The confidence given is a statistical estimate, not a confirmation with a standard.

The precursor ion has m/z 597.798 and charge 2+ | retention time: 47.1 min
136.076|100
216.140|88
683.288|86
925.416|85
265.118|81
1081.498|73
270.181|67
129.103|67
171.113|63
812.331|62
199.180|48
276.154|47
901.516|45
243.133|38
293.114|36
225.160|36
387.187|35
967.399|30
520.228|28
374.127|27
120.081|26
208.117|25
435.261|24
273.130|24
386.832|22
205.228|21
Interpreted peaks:
  276.154 y(2) +EK
  520.228 y(4) +DE
  683.288 y(5) +Y
  812.331 y(6) +E
  925.416 y(7) +L
  1081.498 y(9) +GV
  171.113 b(2) +IG
  270.181 b(3) +V
  129.103 y(1)-H2O
  387.187 y(3)-H2O
  243.133 internal LE
  265.118 internal EY-CO
  293.114 internal EY
  136.076 immonium Y
Shortlist:
1. IGVLEYDEEK (0.99)
Modified residues: none
Formula: C53H83N11O20
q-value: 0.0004
Source protein: 40S ribosomal protein S19 (RPS19, A0A229Y203)
Position in protein: 110-119
Species: Aspergillus fumigatus

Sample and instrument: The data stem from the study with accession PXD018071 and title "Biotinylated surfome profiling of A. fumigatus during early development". Sample: Aspergillus fumigatus CEA10. Conditions of this sample: strain: CEA10; extract: SDS buffer extract. Protease for the digest: trypsin. Spectra from Q Exactive HF.